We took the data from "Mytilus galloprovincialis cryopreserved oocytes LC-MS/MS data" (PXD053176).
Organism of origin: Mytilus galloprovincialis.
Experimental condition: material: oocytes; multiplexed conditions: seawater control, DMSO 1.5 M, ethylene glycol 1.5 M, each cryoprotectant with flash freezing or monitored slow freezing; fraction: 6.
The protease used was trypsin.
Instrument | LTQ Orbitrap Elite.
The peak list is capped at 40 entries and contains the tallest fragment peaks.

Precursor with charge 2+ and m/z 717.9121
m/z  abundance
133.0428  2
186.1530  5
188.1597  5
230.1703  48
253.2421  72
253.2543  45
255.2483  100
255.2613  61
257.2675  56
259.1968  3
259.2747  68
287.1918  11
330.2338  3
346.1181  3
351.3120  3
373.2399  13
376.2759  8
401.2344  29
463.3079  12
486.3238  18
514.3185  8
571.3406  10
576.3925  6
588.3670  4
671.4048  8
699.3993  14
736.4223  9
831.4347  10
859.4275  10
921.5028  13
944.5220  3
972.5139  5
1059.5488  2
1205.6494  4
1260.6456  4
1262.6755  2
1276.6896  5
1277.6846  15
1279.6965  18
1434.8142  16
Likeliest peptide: (tmt)-GNIGQC(cam)LSK(tmt) (firm, 99%)
Share of listed intensity explained: 36%; Protein's organism: Mytilus galloprovincialis; Neutral mass: 1433.810 Da
Labelled peaks:
376.28 → y1
463.31 → y2
576.39 → y3
736.42 → y4
921.50 → y6
287.19 → b1
401.23 → b2
514.32 → b3
571.34 → b4
699.40 → b5
859.43 → b6
972.51 → b7
1059.55 → b8
259.20 → a1
373.24 → a2
486.32 → a3
671.40 → a5
831.43 → a6
944.52 → a7
1434.81 → precursor
346.12 → int. GQC(cam)
133.04 → imm. C(cam)
230.17 → cleaved tag